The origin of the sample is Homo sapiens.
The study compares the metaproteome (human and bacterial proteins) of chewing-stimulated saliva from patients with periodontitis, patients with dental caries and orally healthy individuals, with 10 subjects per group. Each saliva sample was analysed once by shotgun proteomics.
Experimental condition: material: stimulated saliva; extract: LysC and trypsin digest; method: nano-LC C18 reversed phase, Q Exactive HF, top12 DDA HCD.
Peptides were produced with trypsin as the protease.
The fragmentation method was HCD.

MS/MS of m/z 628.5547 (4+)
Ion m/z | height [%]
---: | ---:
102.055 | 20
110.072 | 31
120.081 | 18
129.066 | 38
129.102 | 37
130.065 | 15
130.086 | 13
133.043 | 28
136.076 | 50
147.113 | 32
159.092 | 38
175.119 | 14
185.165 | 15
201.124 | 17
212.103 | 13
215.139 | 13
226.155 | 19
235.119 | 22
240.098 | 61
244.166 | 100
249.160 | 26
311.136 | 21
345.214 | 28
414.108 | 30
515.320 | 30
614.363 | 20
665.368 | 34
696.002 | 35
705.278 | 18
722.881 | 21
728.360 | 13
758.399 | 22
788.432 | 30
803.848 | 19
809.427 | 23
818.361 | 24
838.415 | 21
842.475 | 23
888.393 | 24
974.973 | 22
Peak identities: y1 +K = 147.11, y2 +P = 244.17, y3 +T = 345.21, y5 +AV = 515.32, y7 +SW = 788.43, y12++ = 665.37, y13++ +N(deam) = 722.88, y14++ +A = 758.40, y15++ +C(cam) = 838.42, y17++ +C(cam)I = 974.97, y18+++ +H = 696.00, y19+++ +P = 728.36, y1-H2O = 129.10, y1-NH3 = 130.09, y2-H2O = 226.16, y5-H2O++ = 249.16, b2-H2O = 240.10, b3-H2O = 311.14, b6-H2O = 705.28, b7-H2O = 818.36, b14-H2O++ = 803.85, a1 = 102.06, int(TV) = 201.12, int(PH) = 235.12, imm H = 110.07, imm C(cam) = 133.04, imm W = 159.09
Proposed peptides:
- EQAPHC(cam)IC(cam)AN(deam)GRQTVSWAVTPK, probability 0.98
Molecular formula: C106H167N33O34S2
Calculated monoisotopic mass: 2510.1795 Da
Species: Homo sapiens
Residues the ladder does not order: E1-A3, C6-I7, G11-V15, S16-W17, A18-V19